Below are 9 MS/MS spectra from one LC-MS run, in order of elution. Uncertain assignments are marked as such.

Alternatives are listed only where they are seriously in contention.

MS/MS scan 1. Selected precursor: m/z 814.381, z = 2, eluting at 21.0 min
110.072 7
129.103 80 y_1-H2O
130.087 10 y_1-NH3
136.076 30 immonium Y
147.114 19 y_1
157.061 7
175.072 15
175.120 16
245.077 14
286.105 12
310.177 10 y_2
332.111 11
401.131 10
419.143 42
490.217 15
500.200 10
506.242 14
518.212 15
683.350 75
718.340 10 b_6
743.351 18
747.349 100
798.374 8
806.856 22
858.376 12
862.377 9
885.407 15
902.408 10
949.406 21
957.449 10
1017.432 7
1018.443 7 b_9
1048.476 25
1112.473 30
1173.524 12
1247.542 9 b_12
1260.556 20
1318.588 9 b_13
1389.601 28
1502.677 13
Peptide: MFRPADGNETAGAYK
Certainty: 90%
Theoretical neutral mass: 1626.7460 Da
Cleavages seen: 5 of 14
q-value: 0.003
Observed mass: 1626.747 Da

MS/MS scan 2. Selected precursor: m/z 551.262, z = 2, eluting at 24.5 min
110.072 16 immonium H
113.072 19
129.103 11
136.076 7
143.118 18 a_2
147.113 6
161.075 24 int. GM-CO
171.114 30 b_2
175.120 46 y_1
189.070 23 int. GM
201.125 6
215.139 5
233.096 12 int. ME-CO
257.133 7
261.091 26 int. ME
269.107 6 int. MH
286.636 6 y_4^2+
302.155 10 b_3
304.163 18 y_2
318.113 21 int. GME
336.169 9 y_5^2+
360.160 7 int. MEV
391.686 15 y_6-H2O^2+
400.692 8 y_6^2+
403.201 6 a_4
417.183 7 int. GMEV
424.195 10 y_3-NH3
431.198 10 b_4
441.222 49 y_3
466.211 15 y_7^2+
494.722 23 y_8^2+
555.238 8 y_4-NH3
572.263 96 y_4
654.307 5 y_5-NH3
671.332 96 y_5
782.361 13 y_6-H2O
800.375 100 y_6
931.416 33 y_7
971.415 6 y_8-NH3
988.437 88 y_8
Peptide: LGMEVMHER
Certainty: 99%
Theoretical neutral mass: 1100.5107 Da
Cleavages seen: 8 of 8
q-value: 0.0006
Observed mass: 1100.509 Da

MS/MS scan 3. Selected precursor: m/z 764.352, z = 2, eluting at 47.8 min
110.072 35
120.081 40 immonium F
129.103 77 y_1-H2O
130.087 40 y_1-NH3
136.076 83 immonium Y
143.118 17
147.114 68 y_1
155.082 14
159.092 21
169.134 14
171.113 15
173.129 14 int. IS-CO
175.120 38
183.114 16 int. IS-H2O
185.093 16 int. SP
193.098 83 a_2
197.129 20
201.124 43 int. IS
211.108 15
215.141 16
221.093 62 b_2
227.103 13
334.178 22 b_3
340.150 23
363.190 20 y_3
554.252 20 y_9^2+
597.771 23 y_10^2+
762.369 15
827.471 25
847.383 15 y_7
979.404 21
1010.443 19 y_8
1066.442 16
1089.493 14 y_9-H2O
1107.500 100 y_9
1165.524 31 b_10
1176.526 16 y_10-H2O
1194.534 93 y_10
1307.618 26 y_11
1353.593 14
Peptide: GYISPYFVTDSEK and a sodium ion in place of a proton (+21.982 Da), position not fixed by the fragments
Certainty: 90%
Observed mass: 1526.689 Da

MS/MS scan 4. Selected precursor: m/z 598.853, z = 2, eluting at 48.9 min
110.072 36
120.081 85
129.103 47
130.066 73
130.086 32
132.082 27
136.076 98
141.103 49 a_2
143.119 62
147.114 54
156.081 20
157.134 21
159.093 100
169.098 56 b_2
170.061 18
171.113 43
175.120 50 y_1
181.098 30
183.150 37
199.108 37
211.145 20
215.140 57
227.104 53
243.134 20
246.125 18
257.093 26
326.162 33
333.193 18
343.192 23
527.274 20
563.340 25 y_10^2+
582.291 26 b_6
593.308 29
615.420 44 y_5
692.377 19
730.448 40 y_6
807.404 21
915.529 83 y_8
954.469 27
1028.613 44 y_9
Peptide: APLGQN[Deamidated]TLLLR
Certainty: 50%
Alternatives: APLGQN[Deamidated]TILLR, 50%
Observed mass: 1195.691 Da

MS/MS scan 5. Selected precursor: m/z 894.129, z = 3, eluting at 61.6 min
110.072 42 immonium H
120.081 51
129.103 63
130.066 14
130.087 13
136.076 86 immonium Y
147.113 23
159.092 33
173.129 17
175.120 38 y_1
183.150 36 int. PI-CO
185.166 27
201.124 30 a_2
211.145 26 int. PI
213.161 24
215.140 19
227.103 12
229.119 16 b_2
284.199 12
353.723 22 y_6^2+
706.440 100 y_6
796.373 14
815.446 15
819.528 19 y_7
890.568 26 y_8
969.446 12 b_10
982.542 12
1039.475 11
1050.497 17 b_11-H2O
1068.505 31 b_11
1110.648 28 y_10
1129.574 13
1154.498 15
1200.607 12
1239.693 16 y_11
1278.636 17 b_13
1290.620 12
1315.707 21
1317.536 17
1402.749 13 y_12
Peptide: LDSGDGVSHTVPIYEGYALPHAILR
Certainty: 90%
Theoretical neutral mass: 2679.3657 Da
Cleavages seen: 10 of 24
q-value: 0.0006
Observed mass: 2679.365 Da

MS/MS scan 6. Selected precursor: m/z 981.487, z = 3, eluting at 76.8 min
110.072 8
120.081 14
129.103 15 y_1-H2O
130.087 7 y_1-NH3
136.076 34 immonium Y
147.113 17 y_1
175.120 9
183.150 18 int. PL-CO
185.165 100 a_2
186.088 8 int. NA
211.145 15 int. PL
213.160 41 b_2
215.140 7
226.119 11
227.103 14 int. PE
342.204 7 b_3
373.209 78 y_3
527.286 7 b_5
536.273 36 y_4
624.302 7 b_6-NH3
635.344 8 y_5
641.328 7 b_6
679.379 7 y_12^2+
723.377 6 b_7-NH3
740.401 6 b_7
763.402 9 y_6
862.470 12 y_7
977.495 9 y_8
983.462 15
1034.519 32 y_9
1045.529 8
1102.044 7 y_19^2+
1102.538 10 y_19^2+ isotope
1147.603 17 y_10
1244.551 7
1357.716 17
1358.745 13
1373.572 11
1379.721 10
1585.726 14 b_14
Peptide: VIENANVIMATYEDPLLGDVQVYPEK with a sodium ion in place of a proton (+21.982 Da) (unlocalised)
Certainty: 90%
Observed mass: 2941.439 Da

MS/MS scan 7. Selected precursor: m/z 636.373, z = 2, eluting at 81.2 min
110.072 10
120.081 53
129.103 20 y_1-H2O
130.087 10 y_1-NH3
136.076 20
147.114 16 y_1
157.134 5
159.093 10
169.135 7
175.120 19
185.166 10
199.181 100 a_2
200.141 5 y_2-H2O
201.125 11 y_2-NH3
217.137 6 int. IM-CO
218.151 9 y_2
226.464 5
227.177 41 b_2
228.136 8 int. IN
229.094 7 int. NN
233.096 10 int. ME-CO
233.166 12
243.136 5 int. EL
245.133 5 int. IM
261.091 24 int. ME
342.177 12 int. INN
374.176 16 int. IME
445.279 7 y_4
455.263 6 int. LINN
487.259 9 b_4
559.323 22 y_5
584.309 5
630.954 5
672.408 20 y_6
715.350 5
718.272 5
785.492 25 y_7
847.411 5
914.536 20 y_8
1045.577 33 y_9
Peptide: LIMELINNIAK
Certainty: 99%
Theoretical neutral mass: 1270.7319 Da
Cleavages seen: 8 of 10
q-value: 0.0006
Observed mass: 1270.731 Da

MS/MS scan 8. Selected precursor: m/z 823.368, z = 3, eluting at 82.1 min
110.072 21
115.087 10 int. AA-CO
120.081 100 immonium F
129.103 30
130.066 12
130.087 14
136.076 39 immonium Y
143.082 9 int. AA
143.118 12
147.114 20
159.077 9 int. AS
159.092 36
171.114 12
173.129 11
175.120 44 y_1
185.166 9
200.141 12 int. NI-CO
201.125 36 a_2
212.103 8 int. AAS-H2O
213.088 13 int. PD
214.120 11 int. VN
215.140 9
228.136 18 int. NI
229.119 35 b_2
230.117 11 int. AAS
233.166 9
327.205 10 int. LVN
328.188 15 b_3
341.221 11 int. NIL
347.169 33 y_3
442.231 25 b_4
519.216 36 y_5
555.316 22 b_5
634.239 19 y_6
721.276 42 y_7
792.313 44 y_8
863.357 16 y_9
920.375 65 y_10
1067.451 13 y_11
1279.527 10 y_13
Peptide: DLVNILYGEN[Deamidated]GPDFGAASDGDGDR
Certainty: 85%
Theoretical neutral mass: 2467.0775 Da
Cleavages seen: 14 of 23
Observed mass: 2467.082 Da

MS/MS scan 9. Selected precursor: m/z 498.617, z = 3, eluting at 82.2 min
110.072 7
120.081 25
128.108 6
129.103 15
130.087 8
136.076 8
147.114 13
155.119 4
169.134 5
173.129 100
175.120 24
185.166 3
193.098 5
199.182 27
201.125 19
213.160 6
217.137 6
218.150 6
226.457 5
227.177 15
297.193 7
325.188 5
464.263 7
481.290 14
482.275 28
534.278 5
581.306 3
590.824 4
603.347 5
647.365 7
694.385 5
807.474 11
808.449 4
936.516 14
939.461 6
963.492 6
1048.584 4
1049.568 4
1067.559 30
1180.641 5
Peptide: unassigned
Observed mass: 1492.829 Da

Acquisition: Enzymatic digestion was performed using trypsin. Fragmentation by HCD.